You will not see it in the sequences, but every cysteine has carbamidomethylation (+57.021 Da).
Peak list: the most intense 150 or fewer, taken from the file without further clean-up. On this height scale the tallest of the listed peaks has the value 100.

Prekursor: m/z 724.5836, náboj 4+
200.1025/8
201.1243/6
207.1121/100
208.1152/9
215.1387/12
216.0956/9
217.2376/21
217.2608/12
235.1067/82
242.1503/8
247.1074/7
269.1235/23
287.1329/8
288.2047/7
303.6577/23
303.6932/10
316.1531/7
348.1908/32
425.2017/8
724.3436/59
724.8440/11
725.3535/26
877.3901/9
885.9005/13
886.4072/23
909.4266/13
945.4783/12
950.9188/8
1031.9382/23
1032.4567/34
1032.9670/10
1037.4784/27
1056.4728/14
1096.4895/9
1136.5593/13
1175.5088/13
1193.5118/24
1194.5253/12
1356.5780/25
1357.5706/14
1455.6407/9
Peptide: AYLAGASAQYESEVVYHNMKEEYDK
Reliability: probable
Modifications: none; Chemical formula: C128H187N31O44S; Taxon: Streptococcus mutans; Measured neutral mass: 2894.305 Da; Order not shown by the fragments: A1-Y2, A4-Q9, Y10-E11, S12-V14, N18-E22, Y23-K25
Fragment annotation:
| m/z | ion |
|---|---|
| 200.1025 | internal AQ |
| 207.1121 | a2 |
| 208.1152 | a2 M+1 |
| 216.0956 | internal GAS |
| 235.1067 | b2 |
| 242.1503 | internal LAG |
| 269.1235 | internal SAQ-H2O |
| 287.1329 | internal SAQ |
| 348.1908 | b3 |
| 425.2017 | y3 |
| 877.3901 | y14-NH3++ |
| 885.9005 | y14++ |
| 886.4072 | y14++ M+1 |
| 1031.9382 | y16++ |
| 1056.4728 | y8 |
| 1175.5088 | y9-H2O |
| 1193.5118 | y9 |
| 1194.5253 | y9 M+1 |
| 1356.5780 | y10 |
| 1357.5706 | y10 M+1 |
| 1455.6407 | y11 |

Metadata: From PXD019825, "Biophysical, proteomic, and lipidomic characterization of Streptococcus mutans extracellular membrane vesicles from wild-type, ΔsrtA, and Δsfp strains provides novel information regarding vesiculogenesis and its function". Taxonomy: Streptococcus mutans serotype C. Digestion was done with trypsin. Instrument used: Q Exactive HF.